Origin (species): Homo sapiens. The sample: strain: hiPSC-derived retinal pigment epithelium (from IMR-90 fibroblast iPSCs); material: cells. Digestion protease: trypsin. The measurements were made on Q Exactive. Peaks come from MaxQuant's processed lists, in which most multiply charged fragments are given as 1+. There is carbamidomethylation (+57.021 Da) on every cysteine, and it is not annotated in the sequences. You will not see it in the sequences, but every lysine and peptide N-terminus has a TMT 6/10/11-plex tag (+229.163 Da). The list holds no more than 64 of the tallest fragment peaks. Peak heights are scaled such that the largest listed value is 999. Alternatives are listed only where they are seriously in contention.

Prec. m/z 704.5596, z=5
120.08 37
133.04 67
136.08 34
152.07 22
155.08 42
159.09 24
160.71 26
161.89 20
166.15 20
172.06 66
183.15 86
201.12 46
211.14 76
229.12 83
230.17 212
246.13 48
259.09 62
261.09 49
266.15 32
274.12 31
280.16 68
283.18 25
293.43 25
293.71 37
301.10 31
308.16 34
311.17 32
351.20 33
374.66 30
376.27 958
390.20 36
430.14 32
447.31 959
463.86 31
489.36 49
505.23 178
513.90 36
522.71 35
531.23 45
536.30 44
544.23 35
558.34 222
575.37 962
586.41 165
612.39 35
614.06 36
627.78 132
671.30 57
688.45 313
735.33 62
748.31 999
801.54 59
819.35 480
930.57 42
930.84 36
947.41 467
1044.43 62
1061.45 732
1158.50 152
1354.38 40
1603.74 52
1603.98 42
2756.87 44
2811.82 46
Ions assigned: imm(C(cam)) = 133.04, int. PL-28 = 183.15, int. LS = 201.12, int. PL = 211.14, int. VE = 229.12, intact tag = 230.17, int. CL-28 = 246.13, int. ME = 261.09, int. CL = 274.12, y1 = 376.27, b1 = 390.20, y2 = 447.31, b2 = 505.23, y3-17 = 558.34, y3 = 575.37, y4 = 688.45, b4 = 748.31, y5 = 801.54, b5 = 819.35, y6 = 930.57, b6 = 947.41, b7-17 = 1044.43, b7 = 1061.45, b8 = 1158.50
Best hit: CDQDAQNPLSAGLQGACLMETVELLQAK - 0.90
Formula: C142[13C]8H250N38[15N]2O50S3
Error: -0.1 ppm
Share of listed intensity explained: 81%
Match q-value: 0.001
Taxon: Homo sapiens